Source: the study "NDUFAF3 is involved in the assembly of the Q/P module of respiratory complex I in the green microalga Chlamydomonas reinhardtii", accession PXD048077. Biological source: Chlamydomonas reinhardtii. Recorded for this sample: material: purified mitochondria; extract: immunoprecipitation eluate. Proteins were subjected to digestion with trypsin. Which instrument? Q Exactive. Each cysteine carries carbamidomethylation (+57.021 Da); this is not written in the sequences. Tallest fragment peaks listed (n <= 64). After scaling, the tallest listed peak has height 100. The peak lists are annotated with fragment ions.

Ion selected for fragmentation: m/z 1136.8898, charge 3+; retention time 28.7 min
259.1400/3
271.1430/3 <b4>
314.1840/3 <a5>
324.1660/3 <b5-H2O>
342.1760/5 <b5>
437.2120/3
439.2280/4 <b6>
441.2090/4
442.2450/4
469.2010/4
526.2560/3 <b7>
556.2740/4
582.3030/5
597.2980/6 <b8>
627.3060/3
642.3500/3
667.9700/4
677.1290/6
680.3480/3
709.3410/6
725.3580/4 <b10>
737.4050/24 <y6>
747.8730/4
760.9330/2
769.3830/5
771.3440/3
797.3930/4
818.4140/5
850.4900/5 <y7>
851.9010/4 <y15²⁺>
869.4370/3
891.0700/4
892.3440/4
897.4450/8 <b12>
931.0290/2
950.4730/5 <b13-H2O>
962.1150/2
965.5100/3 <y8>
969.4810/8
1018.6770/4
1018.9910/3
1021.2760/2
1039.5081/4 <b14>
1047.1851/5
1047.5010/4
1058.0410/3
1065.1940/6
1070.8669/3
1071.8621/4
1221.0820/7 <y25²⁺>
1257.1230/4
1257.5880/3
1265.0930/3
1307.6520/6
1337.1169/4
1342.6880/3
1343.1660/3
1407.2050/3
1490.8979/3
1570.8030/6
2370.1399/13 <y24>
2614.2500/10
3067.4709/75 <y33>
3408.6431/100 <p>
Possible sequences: {"GAAAAPSAGAATAAPSAGAAAAAGTEGEYTDIPHSQIR": "very likely, 90%"}
Intensity explained: 60%
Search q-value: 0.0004